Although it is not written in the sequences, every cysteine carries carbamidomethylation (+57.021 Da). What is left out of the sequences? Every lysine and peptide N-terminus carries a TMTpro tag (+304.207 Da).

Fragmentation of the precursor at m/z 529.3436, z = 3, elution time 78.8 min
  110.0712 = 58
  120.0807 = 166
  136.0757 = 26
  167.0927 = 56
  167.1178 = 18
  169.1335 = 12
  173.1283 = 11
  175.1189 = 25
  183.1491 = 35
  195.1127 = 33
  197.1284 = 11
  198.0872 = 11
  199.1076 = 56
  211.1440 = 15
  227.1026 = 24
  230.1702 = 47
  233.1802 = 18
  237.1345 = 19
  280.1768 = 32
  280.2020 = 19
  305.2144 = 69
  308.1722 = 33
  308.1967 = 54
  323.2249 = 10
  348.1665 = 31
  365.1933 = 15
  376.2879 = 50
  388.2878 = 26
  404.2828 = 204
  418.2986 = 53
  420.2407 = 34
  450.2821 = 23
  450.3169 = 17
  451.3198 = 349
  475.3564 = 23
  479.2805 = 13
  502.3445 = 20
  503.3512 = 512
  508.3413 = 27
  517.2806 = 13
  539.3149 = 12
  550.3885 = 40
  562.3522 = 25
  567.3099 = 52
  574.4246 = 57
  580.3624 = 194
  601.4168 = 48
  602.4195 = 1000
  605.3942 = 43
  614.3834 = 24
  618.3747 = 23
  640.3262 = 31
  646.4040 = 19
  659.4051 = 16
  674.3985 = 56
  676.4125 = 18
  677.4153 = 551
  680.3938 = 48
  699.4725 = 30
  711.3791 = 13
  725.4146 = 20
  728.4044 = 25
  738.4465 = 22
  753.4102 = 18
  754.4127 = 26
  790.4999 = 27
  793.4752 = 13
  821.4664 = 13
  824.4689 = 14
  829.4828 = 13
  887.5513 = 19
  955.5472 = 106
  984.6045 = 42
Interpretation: VVVPPLPEK [very high]
Molecular formula: C63[13C]14H130N12[15N]4O18
Precursor mass error: -0.7 ppm
Matched intensity: 70%
Bond coverage: 8 of 8
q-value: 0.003
Neutral mass: 1585.009 Da
Peptide ends: one end was not made by the enzyme
Interpreted peaks:
b3 602.4195
y3 677.4153
b2 503.3512
y1 451.3198
b1 404.2828
y2 580.3624
whole tag 305.2144
a3 574.4246
internal-PE-CO 199.1076
internal-PPL 308.1967
a1 376.2879
y6 984.6045
internal-PL-CO 183.1491
internal-PP 195.1127
b4 699.4725
y4 790.4999
y2-H2O 562.3522
internal-PE 227.1026
a2 475.3564
y5 887.5513
internal-PP-CO 167.1178
y3-H2O 659.4051
internal-PL 211.1440
internal-VP-CO 169.1335
internal-VP 197.1284

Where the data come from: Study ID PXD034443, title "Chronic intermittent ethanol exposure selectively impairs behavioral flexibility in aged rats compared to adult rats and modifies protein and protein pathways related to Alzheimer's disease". Taxonomy: Rattus norvegicus. Sample conditions: material: hippocampus; time: young adult (8 weeks old at start); tmt mix: ethanol gavage and water gavage rats; fraction: 12. Protease for the digest: trypsin. Instrument = Q Exactive HF.